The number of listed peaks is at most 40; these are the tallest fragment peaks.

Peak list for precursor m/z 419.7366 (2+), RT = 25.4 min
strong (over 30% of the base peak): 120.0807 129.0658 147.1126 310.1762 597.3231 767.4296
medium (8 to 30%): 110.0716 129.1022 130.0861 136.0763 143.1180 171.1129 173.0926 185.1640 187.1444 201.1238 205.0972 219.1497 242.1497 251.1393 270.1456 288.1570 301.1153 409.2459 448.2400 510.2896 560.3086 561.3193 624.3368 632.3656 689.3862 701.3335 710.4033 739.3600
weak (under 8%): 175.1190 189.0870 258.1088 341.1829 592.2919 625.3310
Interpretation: AGLSTVYK [almost certain]
Molecular formula: C38H63N9O12
Theoretical neutral mass: 837.4596 Da
Share of listed intensity explained: 60%
Backbone bonds with an ion: 7 of 7
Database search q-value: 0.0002
Observed mass: 837.459 Da
Order not shown by the fragments: none
Identified fragments:
ion	m/z
b2	129.07
y1-H2O	129.10
y1-NH3	130.09
imm. Y	136.08
int GL-CO	143.12
y1	147.11
int GL	171.11
int ST	189.09
int LS	201.12
b3	242.15
int STV-H2O	270.15
int STV	288.16
y2	310.18
y3	409.25
y4	510.29
y5	597.32
y6	710.40
y7	767.43

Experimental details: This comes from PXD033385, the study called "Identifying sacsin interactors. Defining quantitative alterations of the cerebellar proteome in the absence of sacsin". Organisms in this study: Homo sapiens and Mus musculus. The sample: strain: C57BL/6; material: cerebellum; genotype: Sacs knockout; extract: whole tissue lysate (8 M urea); method: Orbitrap Exploris 480. Proteins were cut into peptides with trypsin. Fragmentation used: HCD.